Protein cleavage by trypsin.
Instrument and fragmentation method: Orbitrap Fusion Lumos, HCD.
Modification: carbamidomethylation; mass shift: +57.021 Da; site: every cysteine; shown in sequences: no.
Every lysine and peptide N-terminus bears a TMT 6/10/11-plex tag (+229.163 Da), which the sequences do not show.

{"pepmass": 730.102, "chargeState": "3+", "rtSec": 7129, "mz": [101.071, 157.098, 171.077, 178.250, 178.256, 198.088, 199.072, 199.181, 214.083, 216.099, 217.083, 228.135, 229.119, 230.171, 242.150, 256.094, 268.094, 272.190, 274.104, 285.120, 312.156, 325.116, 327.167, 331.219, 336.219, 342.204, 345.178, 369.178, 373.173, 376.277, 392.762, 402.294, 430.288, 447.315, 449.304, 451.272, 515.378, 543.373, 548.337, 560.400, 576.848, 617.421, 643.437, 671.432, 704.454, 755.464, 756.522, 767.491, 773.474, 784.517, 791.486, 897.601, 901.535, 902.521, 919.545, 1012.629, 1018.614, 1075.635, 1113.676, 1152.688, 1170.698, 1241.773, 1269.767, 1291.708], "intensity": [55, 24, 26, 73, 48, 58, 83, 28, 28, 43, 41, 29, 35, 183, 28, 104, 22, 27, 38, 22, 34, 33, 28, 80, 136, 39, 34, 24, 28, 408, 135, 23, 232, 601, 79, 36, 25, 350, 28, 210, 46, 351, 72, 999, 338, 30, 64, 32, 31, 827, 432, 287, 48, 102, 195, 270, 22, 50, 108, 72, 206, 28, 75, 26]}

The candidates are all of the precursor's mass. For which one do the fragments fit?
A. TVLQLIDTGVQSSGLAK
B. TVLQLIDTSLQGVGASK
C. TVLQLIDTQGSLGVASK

Answer: A
Matching the b and y ions to the spectrum gives 20 for A, 11 for B and 11 for C.

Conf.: 0.90
Fragment matches:
101.071  imm. Q
157.098  int. GV
198.088  int. QS-H2O
199.072  int. DT-H2O
216.099  int. QS
217.083  int. DT
228.135  int. VQ
229.119  int. ID
230.171  intact tag
242.150  int. LQ
256.094  int. DTG-H2O
272.190  y3-NH3^2+
274.104  int. DTG
331.219  b1
342.204  int. LID
345.178  int. SSGL
373.173  int. DTGV
376.277  y1
402.294  a2
430.288  b2
447.315  y2
451.272  y7-H2O^2+
515.378  a3
543.373  b3
560.400  y3
617.421  y4
643.437  a4
671.432  b4
704.454  y5
756.522  a5
767.491  b5-NH3
773.474  y6-H2O
784.517  b5
791.486  y6
897.601  b6
901.535  y7-H2O
902.521  y7-NH3
919.545  y7
1012.629  b7
1018.614  y8
1075.635  y9
1113.676  b8
1152.688  b9-H2O
1170.698  b9
1241.773  a10
1269.767  b10
1291.708  y11